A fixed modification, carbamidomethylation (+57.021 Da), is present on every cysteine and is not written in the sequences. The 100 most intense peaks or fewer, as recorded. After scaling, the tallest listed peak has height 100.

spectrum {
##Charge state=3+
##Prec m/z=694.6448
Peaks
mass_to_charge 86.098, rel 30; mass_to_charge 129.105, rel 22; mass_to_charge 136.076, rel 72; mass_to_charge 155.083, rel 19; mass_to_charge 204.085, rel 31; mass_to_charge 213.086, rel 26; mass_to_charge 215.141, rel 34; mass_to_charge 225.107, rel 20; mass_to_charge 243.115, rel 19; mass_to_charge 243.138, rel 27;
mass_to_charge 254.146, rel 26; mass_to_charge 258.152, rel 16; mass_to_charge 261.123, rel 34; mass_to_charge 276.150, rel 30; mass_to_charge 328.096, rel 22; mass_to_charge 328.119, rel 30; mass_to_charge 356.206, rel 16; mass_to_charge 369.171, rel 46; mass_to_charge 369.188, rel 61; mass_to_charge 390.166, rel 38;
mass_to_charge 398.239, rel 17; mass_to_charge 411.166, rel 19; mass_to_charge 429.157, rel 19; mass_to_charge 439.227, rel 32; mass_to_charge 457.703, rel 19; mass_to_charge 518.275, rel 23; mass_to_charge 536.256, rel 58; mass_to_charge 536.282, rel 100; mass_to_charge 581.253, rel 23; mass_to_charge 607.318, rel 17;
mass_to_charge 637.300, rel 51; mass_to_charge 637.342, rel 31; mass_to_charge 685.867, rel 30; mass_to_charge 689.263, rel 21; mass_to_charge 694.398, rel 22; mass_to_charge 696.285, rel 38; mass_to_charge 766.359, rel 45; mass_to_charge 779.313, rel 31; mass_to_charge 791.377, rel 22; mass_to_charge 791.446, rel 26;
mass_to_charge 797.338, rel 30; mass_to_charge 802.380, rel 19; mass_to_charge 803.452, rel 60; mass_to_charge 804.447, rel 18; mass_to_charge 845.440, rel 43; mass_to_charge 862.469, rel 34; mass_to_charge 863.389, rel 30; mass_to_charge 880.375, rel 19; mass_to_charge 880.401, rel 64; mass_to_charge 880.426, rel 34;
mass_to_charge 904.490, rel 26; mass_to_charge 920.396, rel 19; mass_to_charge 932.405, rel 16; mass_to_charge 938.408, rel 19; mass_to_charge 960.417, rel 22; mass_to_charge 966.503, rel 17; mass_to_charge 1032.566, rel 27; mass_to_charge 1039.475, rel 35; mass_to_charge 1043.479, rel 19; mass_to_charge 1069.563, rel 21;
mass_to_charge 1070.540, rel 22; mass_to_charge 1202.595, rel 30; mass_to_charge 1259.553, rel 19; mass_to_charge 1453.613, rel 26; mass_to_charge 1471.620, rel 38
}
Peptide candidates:
- IEPGVDPDDTYNETPYEK [99%]
Modified residues: none
Chemical formula: C91H132N20O36
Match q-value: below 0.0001
Source protein: Aminopeptidase B (RNPEP, Q9H4A4)
Location: 399-416
Organism: Homo sapiens
Order not fixed by the main ion series: I1-E2, P3-D6, P7-D8, E13-T14, E17-K18
Fragment annotation: y4 536.282 | imm Y 136.076 | y7 880.401 | y6 766.359 | internal PYE 390.166 | y12 1471.620 | b10 1039.475 | a2 215.141 | y3 439.227 | imm L/I 86.098 | y2 276.150 | y7-NH3 863.389 | b2 243.138 | y12-H2O 1453.613 | y8 1043.479 | y16^2+ 920.396 | b9 938.408 | y10 1259.553

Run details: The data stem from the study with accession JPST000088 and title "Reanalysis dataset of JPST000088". Species sampled: Homo sapiens. Digestion enzyme: trypsin. Acquisition was done on TripleTOF 5600.